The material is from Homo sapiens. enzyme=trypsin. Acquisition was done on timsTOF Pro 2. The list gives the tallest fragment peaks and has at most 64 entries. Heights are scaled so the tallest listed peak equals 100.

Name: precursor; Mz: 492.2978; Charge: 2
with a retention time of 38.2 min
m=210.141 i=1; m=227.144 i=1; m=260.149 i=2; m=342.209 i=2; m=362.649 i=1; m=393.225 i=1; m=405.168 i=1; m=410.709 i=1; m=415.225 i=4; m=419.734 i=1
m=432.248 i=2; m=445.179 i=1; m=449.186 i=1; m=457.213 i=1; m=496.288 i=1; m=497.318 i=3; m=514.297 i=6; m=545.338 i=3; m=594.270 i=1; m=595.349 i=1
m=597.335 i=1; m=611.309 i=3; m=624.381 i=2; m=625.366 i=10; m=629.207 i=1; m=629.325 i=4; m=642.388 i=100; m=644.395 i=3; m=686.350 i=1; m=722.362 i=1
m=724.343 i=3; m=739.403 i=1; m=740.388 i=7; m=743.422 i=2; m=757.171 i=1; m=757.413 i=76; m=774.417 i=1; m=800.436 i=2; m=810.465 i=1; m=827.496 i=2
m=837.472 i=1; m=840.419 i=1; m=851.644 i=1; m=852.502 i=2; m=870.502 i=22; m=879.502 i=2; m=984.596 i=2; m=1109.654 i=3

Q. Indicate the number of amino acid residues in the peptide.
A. 8 amino acid residues.

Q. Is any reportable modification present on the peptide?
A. No, nothing to report.

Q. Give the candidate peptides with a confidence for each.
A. LLDPIREK
Est. probability: 99%
Close rivals: n/a

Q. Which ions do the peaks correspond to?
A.
432.25  y3
545.34  y4
642.39  y5
757.41  y6
870.50  y7
342.21  b3
837.47  b7
415.23  y3-17
624.38  y5-18
625.37  y5-17
739.40  y6-18
740.39  y6-17
852.50  y7-18